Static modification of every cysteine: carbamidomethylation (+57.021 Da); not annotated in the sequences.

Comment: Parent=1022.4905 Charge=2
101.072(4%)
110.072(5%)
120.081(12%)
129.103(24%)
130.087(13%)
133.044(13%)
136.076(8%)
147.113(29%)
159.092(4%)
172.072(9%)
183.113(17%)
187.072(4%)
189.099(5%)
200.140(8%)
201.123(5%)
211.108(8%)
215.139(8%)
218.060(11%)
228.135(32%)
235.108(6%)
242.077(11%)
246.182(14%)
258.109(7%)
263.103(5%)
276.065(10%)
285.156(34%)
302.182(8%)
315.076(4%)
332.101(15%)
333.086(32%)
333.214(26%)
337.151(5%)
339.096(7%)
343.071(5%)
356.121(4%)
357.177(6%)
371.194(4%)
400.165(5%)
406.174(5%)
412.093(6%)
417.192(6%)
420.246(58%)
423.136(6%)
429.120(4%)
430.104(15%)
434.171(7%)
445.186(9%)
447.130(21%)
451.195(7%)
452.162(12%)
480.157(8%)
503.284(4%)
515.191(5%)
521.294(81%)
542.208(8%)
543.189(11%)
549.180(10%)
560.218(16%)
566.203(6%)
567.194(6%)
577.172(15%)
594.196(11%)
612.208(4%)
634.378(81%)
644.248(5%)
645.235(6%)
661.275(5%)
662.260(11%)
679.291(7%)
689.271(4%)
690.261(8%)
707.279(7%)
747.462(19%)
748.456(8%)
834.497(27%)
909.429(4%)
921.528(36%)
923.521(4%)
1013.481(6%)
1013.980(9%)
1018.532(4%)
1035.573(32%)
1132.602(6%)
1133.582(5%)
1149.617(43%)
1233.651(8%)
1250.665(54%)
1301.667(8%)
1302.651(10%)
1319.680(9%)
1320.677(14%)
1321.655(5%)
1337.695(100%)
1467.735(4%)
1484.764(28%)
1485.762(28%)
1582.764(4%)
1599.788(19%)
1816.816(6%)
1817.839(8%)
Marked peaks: y1 +K = 147.11 | y2 +V = 246.18 | y3 +S = 333.21 | y4 +S = 420.25 | y5 +T = 521.29 | y6 +L = 634.38 | y7 +I = 747.46 | y8 +S = 834.50 | y9 +S = 921.53 | y10 +N = 1035.57 | y11 +N = 1149.62 | y12 +T = 1250.67 | y13 +S = 1337.70 | y14 +F = 1484.76 | y15 +D = 1599.79 | b2 +IN = 228.14 | b3 +G = 285.16 | b4 +C = 445.19 | b5 +D = 560.22 | b6 +F = 707.28 | y1-H2O = 129.10 | y1-NH3 = 130.09 | y5-H2O = 503.28 | y13-H2O = 1319.68 | y13-NH3 = 1320.68 | y14-NH3 = 1467.74 | y15-NH3 = 1582.76 | b2-NH3 = 211.11 | b5-H2O = 542.21 | b5-NH3 = 543.19 | b6-H2O = 689.27 | b6-NH3 = 690.26 | a2 = 200.14 | a4 = 417.19 | a6 = 679.29 | precursor-H2O++ = 1013.48 | precursor-NH3++ = 1013.98 | NG internal = 172.07 | SI-H2O internal = 183.11 | SI internal = 201.12 | LT internal = 215.14 | GC internal = 218.06 | FS internal = 235.11 | DF internal = 263.10 | CD internal = 276.07 | NGC internal = 332.10 | GCD internal = 333.09 | CDF internal = 423.14 | NGCD internal = 447.13 | GCDF internal = 480.16 | immonium F = 120.08 | immonium C(cam) = 133.04 | y14 iso1 = 1485.76
Proposed peptide: INGCDFSTNNSSILTSSVK
Chance of being right: 0.99
Not ruled out: none close
Mods: only the fixed ones
Formula: C84H138N24O33S
Mass error: +4.2 ppm
Intensity explained: 78%
Cleavages seen: 17 of 18
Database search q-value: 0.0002
Protein's organism: Plasmodium falciparum
Observed mass: 2042.966 Da
Residues the ladder does not order: I1-N2

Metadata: The specimen is from Plasmodium falciparum 3D7. Recorded for this sample: strain: 3D7; material: gametocytes; extract: acid-extracted histones, in-gel digest. Proteins were subjected to digestion with trypsin. The instrument in this experiment was Q Exactive Plus.